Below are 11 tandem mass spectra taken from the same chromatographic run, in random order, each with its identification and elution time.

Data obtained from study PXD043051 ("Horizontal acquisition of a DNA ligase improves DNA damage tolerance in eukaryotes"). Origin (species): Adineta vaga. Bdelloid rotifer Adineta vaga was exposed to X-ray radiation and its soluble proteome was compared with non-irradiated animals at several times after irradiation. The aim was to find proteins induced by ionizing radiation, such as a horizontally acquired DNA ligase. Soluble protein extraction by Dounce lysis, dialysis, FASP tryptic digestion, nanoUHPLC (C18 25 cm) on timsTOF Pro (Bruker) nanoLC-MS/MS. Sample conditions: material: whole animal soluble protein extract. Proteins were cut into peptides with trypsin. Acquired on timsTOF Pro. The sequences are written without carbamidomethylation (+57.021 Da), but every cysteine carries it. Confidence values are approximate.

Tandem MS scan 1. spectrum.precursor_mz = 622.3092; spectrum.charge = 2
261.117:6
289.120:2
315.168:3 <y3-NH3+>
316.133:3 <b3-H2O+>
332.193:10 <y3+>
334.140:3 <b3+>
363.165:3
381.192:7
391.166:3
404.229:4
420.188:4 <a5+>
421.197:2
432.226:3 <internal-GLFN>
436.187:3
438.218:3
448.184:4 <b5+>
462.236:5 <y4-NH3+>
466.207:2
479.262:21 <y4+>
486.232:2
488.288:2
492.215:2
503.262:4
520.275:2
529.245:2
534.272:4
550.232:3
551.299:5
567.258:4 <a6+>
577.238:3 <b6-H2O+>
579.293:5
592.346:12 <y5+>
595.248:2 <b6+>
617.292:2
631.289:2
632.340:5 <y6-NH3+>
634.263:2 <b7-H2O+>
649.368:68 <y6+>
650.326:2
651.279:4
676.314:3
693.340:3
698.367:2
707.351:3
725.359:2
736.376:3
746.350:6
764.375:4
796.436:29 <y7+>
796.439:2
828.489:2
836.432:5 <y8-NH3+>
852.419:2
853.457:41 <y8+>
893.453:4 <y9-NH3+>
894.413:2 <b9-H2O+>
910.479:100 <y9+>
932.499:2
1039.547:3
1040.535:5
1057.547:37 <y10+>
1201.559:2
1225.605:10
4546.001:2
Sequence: GEFGGFGLFNAK (prob. 99%)
Elution time: 68.4 minutes

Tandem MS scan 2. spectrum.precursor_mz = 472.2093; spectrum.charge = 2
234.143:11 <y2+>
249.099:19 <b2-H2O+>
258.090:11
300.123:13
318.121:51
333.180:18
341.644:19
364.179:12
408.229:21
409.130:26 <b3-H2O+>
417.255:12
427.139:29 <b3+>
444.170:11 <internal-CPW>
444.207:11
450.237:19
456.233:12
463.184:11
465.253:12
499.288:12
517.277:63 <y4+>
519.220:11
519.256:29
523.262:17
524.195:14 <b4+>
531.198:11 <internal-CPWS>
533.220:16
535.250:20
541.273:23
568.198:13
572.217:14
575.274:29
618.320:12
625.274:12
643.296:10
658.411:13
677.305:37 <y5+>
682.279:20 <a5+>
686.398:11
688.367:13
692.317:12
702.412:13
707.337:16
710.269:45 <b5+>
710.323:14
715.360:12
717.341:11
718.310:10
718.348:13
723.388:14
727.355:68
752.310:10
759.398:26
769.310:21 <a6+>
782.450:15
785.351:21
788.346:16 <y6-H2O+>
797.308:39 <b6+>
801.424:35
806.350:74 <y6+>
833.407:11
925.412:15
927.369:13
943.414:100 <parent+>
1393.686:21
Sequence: HECPWSK (prob. 99%)
Elution time: 6.4 minutes

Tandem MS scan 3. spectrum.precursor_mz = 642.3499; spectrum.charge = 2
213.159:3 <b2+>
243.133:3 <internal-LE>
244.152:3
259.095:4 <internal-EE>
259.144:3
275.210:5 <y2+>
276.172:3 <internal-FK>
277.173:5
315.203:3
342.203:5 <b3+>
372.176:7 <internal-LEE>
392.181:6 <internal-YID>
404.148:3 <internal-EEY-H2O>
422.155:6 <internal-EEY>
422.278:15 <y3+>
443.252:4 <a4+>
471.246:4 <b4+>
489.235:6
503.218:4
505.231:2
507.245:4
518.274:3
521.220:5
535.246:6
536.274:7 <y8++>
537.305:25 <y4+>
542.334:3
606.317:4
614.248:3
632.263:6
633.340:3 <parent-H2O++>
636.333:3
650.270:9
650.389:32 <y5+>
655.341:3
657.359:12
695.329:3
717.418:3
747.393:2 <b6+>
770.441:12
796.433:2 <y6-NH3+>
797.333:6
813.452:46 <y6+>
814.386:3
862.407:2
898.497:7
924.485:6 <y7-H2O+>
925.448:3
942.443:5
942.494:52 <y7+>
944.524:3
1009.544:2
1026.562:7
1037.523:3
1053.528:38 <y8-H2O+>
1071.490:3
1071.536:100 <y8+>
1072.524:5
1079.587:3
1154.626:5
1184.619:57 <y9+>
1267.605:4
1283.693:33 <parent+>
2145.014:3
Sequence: VLEEYIDFKK (prob. 99%)
Elution time: 46.8 minutes

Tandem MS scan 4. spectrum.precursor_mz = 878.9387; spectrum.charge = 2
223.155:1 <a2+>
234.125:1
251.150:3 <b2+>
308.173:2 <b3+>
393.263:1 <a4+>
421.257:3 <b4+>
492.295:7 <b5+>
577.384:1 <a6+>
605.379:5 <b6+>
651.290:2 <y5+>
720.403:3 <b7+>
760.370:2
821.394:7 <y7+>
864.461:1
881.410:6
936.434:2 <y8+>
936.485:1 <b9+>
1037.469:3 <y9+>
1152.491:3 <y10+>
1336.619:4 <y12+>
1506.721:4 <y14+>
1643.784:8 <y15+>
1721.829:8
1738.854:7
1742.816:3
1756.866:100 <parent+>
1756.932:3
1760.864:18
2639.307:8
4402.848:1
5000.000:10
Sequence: LHGLAIDTDGLTCQSR (prob. 99%)
Elution time: 46.8 minutes

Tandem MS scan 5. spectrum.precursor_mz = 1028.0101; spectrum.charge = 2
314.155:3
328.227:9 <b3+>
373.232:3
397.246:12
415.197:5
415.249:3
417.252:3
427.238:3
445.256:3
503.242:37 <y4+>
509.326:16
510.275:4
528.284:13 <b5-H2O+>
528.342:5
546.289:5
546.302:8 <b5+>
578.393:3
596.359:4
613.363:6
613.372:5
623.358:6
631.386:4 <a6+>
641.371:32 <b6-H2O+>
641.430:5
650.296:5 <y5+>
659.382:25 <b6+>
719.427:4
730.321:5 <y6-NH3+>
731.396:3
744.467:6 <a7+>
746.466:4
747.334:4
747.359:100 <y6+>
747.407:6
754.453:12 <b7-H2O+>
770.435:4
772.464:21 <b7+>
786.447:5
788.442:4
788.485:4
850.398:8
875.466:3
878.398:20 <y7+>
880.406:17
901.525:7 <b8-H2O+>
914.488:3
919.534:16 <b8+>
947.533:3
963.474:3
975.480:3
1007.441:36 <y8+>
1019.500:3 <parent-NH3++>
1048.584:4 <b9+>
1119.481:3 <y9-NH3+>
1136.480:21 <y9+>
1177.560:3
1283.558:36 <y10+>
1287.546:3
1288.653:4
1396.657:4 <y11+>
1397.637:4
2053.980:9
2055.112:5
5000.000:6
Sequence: TLLMSLLFEEMPFPCAR (prob. 95%)
Elution time: 98.8 minutes

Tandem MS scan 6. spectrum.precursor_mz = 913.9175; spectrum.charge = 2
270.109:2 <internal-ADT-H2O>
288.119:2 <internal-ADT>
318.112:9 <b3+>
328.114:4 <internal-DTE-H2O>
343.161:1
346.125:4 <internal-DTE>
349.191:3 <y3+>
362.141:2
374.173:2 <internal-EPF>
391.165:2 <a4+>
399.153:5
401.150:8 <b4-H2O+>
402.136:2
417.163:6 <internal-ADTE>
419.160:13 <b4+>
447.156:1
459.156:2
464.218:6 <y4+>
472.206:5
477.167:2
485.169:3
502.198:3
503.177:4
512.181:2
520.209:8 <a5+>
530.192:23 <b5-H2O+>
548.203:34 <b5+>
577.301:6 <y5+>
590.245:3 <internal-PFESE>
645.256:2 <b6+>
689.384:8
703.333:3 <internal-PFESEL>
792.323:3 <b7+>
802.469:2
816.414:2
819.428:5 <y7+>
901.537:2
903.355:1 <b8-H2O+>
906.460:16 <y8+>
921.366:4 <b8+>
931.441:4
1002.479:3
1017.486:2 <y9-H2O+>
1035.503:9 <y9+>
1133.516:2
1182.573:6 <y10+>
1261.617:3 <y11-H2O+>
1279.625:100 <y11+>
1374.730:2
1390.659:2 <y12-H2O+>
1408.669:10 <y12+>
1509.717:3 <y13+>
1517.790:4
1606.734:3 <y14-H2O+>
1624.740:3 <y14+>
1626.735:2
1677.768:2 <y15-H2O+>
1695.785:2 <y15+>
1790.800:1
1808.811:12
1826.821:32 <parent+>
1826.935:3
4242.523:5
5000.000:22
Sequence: MADTEPFESELLDAMK (prob. 99%)
Elution time: 82.3 minutes

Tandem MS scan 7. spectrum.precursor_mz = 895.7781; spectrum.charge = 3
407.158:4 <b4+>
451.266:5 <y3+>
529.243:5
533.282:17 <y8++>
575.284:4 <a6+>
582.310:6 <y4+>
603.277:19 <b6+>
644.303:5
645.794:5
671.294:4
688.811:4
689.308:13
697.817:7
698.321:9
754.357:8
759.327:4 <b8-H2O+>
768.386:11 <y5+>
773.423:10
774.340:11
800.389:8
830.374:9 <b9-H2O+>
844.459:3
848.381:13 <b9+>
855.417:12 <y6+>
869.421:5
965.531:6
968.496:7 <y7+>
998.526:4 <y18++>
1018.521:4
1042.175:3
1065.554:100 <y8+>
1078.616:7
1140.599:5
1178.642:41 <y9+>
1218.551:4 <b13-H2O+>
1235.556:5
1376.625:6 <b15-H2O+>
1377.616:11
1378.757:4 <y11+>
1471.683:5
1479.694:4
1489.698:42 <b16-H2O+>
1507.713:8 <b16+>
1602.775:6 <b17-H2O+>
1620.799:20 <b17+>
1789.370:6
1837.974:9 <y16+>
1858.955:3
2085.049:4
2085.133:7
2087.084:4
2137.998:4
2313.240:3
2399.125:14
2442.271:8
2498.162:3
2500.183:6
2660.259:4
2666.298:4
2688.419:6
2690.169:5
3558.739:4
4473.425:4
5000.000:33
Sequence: DSFGPVSSAPFGSASILPISWMYIR (prob. 90%)
Elution time: 99.5 minutes

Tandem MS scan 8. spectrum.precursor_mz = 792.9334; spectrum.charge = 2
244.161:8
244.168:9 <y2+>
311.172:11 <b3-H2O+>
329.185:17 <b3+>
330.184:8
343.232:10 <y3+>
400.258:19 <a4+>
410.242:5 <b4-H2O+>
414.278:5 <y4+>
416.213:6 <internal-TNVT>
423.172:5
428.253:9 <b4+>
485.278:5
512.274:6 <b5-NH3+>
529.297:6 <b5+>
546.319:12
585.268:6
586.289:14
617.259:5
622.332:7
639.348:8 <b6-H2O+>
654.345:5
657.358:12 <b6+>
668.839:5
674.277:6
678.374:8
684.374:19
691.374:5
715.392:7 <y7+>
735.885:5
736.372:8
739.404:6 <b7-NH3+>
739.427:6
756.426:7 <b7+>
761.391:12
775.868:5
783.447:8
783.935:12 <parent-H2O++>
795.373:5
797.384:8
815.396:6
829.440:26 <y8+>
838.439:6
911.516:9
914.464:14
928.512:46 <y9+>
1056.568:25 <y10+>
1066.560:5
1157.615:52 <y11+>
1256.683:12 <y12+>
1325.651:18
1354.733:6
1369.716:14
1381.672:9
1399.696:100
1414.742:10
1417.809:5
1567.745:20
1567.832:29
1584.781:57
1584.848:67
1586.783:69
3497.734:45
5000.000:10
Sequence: LTNVTQVNTEAAVPK (prob. 99%)
Elution time: 38.8 minutes

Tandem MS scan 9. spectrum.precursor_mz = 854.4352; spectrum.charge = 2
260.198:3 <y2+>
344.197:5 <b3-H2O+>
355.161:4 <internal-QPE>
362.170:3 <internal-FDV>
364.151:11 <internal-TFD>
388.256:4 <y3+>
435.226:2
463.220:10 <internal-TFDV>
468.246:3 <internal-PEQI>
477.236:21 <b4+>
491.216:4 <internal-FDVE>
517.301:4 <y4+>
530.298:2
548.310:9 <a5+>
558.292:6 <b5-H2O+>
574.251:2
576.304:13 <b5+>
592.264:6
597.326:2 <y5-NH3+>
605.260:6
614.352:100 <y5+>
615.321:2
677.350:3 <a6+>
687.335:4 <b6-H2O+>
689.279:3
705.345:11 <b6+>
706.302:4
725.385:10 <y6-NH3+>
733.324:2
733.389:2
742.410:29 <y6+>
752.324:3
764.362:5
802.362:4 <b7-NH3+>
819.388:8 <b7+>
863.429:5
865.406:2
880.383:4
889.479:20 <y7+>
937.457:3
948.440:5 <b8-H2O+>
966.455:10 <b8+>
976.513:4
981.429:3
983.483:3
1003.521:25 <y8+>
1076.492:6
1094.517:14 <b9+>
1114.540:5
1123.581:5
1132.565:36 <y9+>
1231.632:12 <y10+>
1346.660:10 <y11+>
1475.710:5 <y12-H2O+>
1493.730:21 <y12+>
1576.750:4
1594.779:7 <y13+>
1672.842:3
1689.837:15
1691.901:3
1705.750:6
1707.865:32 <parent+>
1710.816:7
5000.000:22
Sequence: ITFDVENFQPEQIK (prob. 99%)
Elution time: 71.0 minutes

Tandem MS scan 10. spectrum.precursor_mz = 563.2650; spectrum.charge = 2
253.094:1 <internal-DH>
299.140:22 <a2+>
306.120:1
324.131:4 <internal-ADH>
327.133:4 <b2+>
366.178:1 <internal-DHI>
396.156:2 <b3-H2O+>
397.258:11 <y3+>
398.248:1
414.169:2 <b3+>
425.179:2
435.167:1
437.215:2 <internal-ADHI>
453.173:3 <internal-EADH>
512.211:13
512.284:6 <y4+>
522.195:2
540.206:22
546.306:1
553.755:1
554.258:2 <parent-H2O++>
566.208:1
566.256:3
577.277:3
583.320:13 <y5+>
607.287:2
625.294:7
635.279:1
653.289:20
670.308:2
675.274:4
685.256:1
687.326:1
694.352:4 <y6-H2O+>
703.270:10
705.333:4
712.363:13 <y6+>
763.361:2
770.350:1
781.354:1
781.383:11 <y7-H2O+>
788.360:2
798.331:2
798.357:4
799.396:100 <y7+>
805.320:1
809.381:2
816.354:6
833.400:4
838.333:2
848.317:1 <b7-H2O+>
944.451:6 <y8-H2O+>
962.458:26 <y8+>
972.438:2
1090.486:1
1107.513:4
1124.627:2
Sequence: YYSEADHIK (prob. 99%)
Elution time: 11.7 minutes

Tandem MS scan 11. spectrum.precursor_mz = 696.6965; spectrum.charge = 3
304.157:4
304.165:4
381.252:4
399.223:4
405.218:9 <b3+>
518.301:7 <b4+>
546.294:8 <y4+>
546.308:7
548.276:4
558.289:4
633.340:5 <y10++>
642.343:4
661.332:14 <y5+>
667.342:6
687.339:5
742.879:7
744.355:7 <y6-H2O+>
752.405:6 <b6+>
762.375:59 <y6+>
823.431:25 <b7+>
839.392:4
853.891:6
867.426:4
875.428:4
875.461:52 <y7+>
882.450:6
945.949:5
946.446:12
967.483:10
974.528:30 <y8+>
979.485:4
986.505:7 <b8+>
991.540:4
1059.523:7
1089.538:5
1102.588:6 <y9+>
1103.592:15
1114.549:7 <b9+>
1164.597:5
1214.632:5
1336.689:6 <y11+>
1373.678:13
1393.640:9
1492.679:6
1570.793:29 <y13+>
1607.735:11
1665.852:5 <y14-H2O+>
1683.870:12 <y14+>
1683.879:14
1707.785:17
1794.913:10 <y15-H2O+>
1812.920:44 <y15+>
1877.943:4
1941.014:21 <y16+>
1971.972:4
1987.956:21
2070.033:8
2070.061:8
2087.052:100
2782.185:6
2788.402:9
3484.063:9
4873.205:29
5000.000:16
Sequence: FKEISFAYQVLTDENKR (prob. 99%)
Elution time: 59.6 minutes